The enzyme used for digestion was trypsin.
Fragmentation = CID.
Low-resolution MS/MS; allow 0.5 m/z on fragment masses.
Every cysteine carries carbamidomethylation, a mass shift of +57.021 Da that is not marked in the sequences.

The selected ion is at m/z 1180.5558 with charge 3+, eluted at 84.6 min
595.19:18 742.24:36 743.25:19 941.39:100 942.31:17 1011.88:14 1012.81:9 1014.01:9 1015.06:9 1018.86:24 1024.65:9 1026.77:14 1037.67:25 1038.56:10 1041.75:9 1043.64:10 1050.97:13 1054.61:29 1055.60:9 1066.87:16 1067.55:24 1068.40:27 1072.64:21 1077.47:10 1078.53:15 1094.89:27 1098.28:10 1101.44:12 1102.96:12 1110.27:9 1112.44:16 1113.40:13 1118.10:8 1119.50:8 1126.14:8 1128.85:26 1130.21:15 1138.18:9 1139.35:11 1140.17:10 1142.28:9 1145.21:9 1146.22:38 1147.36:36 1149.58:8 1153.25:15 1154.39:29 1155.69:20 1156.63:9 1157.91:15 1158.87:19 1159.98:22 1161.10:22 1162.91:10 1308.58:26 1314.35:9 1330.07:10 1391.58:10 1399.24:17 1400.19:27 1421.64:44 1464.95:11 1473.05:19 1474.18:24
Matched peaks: 595.19 -> y4 | 742.24 -> y5 | 743.25 -> y5 13C | 941.39 -> b16-H2O^2 | 1112.44 -> y9 | 1113.40 -> y9 13C | 1314.35 -> b24^2 | 1399.24 -> b26^2 | 1421.64 -> y25-H2O^2 or y25-NH3^2 | 1473.05 -> b27^2
Candidates, best first:
  QHTVVDDAWFCNLITVQGPGTSAEAVFPCYR via the M+1 peak: very low, 35%
Measured neutral mass: 3538.646 Da (M+1 peak)